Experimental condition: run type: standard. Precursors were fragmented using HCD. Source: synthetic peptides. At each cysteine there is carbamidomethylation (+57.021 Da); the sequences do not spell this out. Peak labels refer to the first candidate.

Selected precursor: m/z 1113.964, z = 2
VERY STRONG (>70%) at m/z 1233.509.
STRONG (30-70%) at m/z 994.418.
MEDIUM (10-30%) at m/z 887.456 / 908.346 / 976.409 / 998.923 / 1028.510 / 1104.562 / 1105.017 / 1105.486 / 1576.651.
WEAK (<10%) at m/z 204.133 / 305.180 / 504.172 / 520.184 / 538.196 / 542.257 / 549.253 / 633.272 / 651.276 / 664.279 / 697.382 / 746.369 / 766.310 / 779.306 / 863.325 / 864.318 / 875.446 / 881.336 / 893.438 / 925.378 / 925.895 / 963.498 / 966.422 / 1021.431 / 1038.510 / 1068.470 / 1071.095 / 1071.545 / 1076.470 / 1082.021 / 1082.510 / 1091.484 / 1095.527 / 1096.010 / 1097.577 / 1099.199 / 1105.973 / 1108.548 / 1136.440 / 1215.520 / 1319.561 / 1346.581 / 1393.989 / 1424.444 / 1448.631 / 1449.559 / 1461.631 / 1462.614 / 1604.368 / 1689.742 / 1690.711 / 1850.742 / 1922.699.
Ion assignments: 204.133 y2 +GK; 305.180 y3 +T; 549.253 y5 +DE; 664.279 y6 +D; 779.306 y7 +D; 908.346 y8 +E; 1021.431 y9 +L; 1136.440 y10 +D; 1233.509 y11 +P; 1346.581 y12 +L; 1461.631 y13 +D; 1576.651 y14 +D; 1689.742 y15 +I; 925.378 y16^2 +C; 998.923 y17^2 +F; 538.196 b4; 651.276 b5 +I; 766.310 b6 +D; 881.336 b7 +D; 994.418 b8 +L; 1091.484 b9 +P; 1319.561 b11 +DL; 1448.631 b12 +E; 1215.520 y11-H2O; 520.184 b4-H2O; 633.272 b5-H2O; 863.325 b7-H2O; 976.409 b8-H2O; 966.422 a8; 504.172 int. CIDD
Top candidate: ETFCIDDLPDLEDDDETGK
Confidence: high
Not ruled out: n/a
Modifications: only the fixed ones | Matched intensity: 60% | Precursor neutral mass: 2225.913 Da | Stretches of unproven order: E1-T2, D15-E16, G18-K19